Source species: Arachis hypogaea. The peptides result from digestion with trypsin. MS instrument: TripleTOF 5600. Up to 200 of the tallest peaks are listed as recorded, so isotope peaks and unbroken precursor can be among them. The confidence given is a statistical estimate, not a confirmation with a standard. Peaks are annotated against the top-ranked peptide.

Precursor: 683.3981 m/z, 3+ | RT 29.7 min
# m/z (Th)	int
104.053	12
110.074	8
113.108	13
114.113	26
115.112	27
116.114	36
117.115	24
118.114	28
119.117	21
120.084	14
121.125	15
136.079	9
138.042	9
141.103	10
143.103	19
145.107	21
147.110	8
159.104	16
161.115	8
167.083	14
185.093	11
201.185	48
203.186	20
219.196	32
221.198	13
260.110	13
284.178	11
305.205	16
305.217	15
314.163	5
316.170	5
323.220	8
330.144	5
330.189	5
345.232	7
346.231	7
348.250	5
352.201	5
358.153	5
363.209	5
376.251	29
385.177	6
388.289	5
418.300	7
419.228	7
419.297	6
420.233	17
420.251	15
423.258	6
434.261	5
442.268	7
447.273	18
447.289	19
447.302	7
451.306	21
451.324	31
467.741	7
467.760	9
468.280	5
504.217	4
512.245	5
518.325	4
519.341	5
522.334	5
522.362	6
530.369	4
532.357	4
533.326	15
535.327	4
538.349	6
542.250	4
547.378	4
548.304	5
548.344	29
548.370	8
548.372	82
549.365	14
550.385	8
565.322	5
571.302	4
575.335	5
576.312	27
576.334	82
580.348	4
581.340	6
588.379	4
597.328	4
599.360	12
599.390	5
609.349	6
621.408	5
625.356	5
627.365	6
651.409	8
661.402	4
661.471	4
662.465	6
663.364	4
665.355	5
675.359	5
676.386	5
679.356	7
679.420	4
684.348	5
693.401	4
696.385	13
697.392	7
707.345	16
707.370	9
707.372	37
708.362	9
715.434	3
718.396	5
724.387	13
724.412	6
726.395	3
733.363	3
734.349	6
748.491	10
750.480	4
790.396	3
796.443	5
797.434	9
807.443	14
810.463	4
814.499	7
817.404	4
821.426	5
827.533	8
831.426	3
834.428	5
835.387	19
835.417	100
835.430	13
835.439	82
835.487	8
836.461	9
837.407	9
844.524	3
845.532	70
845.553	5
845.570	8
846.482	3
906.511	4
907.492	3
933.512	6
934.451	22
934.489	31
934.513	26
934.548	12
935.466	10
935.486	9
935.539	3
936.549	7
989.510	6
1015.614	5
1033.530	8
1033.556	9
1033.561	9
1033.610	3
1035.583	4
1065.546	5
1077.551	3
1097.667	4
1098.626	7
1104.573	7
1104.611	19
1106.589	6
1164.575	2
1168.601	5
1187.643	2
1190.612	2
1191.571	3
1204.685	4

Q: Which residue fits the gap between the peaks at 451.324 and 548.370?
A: The spacing comes out at 97.046. That corresponds to proline (P), residue mass 97.053.

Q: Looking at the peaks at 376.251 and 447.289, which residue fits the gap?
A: A gap of 71.038 fits alanine (A), residue mass 71.037.

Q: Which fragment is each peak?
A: 451.324 is y1; 548.370 is y2; 748.491 is y4; 845.532 is y5; 376.251 is b1; 447.289 is b2; 576.334 is b3; 707.370 is b4; 835.430 is b5; 934.489 is b6; 1033.561 is b7; 1104.611 is b8; 827.533 is y5-H2O; 817.404 is b5-H2O; 348.250 is a1; 419.297 is a2; 548.344 is a3; 906.511 is a6; 104.053 is immonium M; 113.108 is reporter ion; 114.113 is reporter ion; 115.112 is reporter ion; 116.114 is reporter ion; 117.115 is reporter ion; 118.114 is reporter ion; 119.117 is reporter ion

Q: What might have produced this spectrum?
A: (itraq8)-AAEMQVVAVPSLPK(itraq8)
Reliability: secure

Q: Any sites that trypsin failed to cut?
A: The peptide contains none.